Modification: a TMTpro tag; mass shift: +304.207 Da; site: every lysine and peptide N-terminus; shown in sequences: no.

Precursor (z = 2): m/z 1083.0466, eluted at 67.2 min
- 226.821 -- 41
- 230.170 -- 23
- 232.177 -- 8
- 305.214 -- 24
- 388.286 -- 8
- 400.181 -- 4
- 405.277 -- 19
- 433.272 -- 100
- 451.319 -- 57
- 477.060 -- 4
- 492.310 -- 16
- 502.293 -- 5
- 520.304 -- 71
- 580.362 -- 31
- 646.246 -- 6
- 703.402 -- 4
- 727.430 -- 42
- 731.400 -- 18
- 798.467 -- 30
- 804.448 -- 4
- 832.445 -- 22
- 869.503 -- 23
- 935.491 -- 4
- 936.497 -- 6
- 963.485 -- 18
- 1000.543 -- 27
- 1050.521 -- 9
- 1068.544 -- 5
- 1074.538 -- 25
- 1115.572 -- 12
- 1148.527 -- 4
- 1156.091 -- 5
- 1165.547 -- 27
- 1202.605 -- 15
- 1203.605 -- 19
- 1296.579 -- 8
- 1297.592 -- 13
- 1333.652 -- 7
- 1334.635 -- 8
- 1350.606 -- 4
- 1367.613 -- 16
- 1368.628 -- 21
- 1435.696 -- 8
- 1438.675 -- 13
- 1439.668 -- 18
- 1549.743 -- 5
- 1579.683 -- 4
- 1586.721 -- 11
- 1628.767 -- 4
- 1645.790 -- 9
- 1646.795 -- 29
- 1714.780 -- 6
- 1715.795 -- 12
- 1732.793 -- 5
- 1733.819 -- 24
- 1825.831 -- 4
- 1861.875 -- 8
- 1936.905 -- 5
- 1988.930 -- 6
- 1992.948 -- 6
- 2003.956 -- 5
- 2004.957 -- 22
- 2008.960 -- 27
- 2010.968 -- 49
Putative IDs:
#1 QSPNTMSDMAAFEK	0.99
PTMs: only the fixed ones | Formula: C80[13C]14H151N19[15N]4O30S2 | Monoisotopic mass: 2164.0790 Da | Explained intensity: 66% | Backbone bonds with an ion: 12 of 13 | Observed mass: 2164.079 Da
Fragment assignments: 305.21 = cleaved tag; 400.18 = internal-SPNT; 405.28 = a1; 433.27 = b1; 451.32 = y1; 492.31 = a2; 502.29 = b2-18; 520.30 = b2; 580.36 = y2; 646.25 = internal-PNTMSD; 703.40 = a4; 727.43 = y3; 731.40 = b4; 798.47 = y4; 804.45 = a5; 832.45 = b5; 869.50 = y5; 935.49 = a6; 963.49 = b6; 1000.54 = y6; 1050.52 = b7; 1074.54 = prec-17^2; 1115.57 = y7; 1148.53 = b8-17; 1165.55 = b8; 1202.61 = y8; 1203.61 = y8+i; 1296.58 = b9; 1297.59 = b9+i; 1333.65 = y9; 1350.61 = b10-17; 1367.61 = b10; 1628.77 = y12-17; 1645.79 = y12; 1714.78 = b13; 1715.80 = y13-17

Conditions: Enzyme used for proteolysis: trypsin. The instrument in this experiment was Orbitrap Fusion Lumos.